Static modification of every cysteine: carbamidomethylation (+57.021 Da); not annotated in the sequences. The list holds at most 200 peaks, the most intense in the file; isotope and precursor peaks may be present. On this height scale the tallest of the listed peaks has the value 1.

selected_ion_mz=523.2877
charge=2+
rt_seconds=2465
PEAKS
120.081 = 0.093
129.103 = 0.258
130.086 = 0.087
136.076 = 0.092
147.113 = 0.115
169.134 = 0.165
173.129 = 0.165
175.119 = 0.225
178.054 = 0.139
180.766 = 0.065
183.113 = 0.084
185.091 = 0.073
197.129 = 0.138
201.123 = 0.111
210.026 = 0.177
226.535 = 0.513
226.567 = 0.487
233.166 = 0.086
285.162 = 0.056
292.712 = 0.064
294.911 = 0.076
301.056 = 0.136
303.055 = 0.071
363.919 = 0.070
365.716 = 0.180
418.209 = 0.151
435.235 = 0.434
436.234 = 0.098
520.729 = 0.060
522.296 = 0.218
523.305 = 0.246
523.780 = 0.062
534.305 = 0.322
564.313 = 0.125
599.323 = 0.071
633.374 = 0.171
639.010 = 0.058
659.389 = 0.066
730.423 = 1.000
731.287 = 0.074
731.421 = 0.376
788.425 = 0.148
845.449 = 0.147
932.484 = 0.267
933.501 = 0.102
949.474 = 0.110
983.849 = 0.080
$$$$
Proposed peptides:
#1 ISDPVVPYR - firm, 99%
Elemental formula: C48H76N12O14; Theoretical neutral mass: 1044.5604 Da; Precursor error: +0.4 ppm; Explained intensity: 50%; Backbone bonds with an ion: 7 of 8; Observed mass: 1044.561 Da; Residues whose order the peaks leave open: P7-Y8
Peaks accounted for: Y immonium (136.08) | internal-PV-CO (169.13) | a2 (173.13) | y1 (175.12) | b2-H2O (183.11) | internal-PV (197.13) | b2 (201.12) | y6(2+) (365.72) | y3-NH3 (418.21) | y3 (435.24) | y4 (534.31) | y5 (633.37) | y6 (730.42) | y6 isotope (731.42) | y7 (845.45) | y8 (932.48)

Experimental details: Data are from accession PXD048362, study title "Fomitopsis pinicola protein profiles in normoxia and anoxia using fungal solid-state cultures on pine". Origin (species): Fomitopsis pinicola. Enzyme used for proteolysis: trypsin. What were the spectra measured on? Orbitrap Exploris 480.